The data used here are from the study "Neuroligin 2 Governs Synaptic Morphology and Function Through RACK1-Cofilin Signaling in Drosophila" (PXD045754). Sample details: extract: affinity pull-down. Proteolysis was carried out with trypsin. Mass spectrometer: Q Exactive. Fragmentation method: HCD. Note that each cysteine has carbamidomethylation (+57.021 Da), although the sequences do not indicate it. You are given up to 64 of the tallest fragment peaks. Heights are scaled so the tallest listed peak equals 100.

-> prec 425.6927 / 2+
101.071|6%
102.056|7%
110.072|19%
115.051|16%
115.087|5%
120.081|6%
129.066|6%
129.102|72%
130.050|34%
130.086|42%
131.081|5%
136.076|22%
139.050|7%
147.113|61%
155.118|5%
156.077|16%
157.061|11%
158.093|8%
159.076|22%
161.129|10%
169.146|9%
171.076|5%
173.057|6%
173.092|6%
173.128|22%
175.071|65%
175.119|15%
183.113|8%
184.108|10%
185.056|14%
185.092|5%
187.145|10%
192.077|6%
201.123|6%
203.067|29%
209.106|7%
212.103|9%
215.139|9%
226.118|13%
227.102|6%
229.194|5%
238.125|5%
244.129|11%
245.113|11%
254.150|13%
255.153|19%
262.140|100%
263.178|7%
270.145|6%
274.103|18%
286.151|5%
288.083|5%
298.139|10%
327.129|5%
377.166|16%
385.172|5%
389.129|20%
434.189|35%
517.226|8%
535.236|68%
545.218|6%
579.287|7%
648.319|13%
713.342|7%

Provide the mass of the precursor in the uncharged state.
It is 849.371 Da, since (m/z − 1.00728) × 2 gives that value.

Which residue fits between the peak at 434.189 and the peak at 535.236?
That is a gap of 101.047, so it matches threonine (T) (residue mass 101.048).

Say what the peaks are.
147.113 -> y1 +K, 262.140 -> y2 +D, 377.166 -> y3 +D, 434.189 -> y4 +G, 535.236 -> y5 +T, 648.319 -> y6 +L, 203.067 -> b2 +DS, 129.102 -> y1-H2O, 130.086 -> y1-NH3, 244.129 -> y2-H2O, 245.113 -> y2-NH3, 517.226 -> y5-H2O, 185.056 -> b2-H2O, 298.139 -> b3-H2O, 175.071 -> a2, 131.081 -> int. TG-CO, 159.076 -> int. TG, 173.057 -> int. GD, 173.128 -> int. SL-CO, 183.113 -> int. SL-H2O, 187.145 -> int. LT-CO, 201.123 -> int. SL, 215.139 -> int. LT, 274.103 -> int. TGD, 288.083 -> int. GDD, 389.129 -> int. TGDD

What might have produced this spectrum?
DSLTGDDK (prob. 99%)